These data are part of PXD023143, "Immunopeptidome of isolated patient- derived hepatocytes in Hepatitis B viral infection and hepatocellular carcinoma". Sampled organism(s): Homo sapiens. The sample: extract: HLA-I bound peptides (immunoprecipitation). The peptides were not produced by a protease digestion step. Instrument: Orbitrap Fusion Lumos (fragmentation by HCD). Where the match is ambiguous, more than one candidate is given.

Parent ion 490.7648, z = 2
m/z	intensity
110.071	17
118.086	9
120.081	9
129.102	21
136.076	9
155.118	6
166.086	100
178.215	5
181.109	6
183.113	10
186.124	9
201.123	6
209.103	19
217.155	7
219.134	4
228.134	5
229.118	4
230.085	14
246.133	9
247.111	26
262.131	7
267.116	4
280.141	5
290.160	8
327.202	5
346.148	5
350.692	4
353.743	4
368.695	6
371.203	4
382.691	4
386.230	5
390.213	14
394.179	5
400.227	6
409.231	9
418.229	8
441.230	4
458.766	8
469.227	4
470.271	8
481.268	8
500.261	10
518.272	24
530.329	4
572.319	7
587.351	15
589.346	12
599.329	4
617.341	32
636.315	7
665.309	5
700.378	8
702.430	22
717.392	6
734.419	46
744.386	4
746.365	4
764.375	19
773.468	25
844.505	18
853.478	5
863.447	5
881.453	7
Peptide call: VM[Oxidation]FGGKQVV, 99%
Elemental formula: C44H73N11O12S | Calculated monoisotopic mass: 979.5161 Da | Bond coverage: 7 of 8 | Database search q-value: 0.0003 | Protein: S-adenosylhomocysteine hydrolase-like protein 1 (AHCYL1, O43865)
What each peak is: 118.09 [y1], 120.08 [Imm-F], 183.11 [b2-CH4SO], 217.16 [y2], 247.11 [b2], 327.20 [y3-H2O], 371.20 [internal GGKQ], 382.69 [b7²⁺], 390.21 [internal FGGK], 394.18 [b3], 409.23 [y8-CH4SO²⁺], 441.23 [y8²⁺], 458.77 [precursor-CH4SO²⁺], 530.33 [y5], 572.32 [b6-CH4SO], 587.35 [y6], 636.32 [b6], 700.38 [b7-CH4SO], 717.39 [y7-NH3], 734.42 [y7], 746.37 [b7-H2O], 764.38 [b7], 863.45 [b8], 881.45 [y8]